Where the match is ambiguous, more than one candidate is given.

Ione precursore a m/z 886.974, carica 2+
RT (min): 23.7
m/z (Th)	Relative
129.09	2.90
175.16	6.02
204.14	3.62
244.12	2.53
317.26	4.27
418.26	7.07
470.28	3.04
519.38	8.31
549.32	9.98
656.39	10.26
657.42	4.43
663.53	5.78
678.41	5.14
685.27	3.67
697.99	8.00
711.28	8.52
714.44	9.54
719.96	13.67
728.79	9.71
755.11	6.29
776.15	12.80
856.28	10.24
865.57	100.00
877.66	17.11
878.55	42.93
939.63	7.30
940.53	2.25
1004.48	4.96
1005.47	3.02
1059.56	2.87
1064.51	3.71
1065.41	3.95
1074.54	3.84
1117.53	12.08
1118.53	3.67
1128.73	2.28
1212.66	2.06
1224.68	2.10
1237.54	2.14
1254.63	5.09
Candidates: {"YRNDK(carb)NGIIHTTIGK": "90%"}
Elemental formula: C76H125N25O24
Cleavages seen: 8 of 14
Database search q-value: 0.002
Observed mass: 1771.933 Da
Assigned peaks: 204.14 y(2) +GK | 317.26 y(3) +I | 418.26 y(4) +T | 519.38 y(5) +T | 656.39 y(6) +H | 939.63 y(9) +GII | 470.28 y(9)²⁺ | 1224.68 y(11) +K(carb)N | 549.32 b(4) | 1004.48 b(8) | 1117.53 b(9) +I | 1254.63 b(10) +H | 678.41 b(11)²⁺ +T | 728.79 b(12)²⁺ +T | 129.09 y(1)-H2O | 865.57 y(8)-NH3 | 1237.54 b(10)-NH3 | 719.96 b(12)-H2O²⁺ | 877.66 prec-H2O²⁺ | 657.42 y(6) isotope | 940.53 y(9) isotope | 1005.47 b(8) isotope | 1118.53 b(9) isotope

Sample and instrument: Proteolysis was carried out with trypsin. Spectra were acquired by HCD fragmentation; the instrument was Orbitrap Fusion. Fragment m/z values are accurate only to about 0.5.